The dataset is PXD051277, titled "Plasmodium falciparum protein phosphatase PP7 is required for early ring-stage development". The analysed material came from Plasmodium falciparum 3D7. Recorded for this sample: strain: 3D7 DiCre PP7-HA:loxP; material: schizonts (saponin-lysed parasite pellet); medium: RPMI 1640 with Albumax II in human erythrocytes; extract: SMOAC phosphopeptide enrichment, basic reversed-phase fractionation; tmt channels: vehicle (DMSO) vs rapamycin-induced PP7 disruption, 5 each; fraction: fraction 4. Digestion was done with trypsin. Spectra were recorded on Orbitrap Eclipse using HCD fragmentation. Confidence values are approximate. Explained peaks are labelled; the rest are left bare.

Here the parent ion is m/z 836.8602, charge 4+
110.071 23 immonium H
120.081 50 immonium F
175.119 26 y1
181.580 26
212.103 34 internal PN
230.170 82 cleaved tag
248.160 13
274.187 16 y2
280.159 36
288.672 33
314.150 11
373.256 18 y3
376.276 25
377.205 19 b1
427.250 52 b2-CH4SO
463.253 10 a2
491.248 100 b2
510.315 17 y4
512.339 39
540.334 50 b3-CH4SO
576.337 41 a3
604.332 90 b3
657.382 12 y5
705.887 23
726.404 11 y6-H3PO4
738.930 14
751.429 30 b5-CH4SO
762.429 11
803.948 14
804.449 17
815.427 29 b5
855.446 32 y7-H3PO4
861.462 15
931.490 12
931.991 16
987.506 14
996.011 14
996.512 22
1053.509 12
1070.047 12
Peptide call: (+229.16)-M(+15.99)NIPNFES(+79.97)ADT(+79.97)LK(+229.16)T(+79.97)DES(+79.97)FHVVR [0.90]
PTMs: a TMT 6/10/11-plex tag on the N-terminus, oxidation on M1, phosphorylation on S8, phosphorylation on T11, a TMT 6/10/11-plex tag on K13, phosphorylation on T14 and phosphorylation on S17 | Formula: C127[13C]8H216N32[15N]2O54P4S | Calculated monoisotopic mass: 3343.4081 Da | Precursor error: +1.1 ppm | Explained intensity: 66% | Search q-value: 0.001 | Observed mass: 3343.412 Da